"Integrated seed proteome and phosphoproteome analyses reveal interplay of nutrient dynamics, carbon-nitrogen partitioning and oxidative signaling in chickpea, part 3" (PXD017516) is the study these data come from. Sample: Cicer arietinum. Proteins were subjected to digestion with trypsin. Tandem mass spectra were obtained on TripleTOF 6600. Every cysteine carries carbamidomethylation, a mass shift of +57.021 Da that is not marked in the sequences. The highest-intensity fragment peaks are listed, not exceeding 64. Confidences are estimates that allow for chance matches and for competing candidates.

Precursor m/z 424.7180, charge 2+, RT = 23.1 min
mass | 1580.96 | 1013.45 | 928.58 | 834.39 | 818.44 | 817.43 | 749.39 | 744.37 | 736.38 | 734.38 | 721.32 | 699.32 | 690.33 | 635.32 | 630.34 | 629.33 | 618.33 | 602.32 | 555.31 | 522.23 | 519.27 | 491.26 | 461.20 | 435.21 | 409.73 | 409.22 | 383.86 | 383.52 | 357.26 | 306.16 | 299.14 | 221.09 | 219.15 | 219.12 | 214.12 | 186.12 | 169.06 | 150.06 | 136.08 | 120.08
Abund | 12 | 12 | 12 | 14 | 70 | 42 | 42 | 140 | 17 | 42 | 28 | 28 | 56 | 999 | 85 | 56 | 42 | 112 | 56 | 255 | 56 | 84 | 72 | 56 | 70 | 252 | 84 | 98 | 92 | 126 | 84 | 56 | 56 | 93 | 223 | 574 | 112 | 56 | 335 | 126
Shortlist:
- NVLSEMR	high
Formula: C34H61N11O12S
Mass error: -0.9 ppm
Cleavages seen: 5 of 6
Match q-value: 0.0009
Protein's organism: Cicer arietinum
Neutral mass: 847.421 Da
Order taken from the database: M6-R7
Assignments: 306.16 is y2 +MR | 435.21 is y3 +E | 522.23 is y4 +S | 635.32 is y5 +L | 734.38 is y6 +V | 214.12 is b2 +NV | 186.12 is a2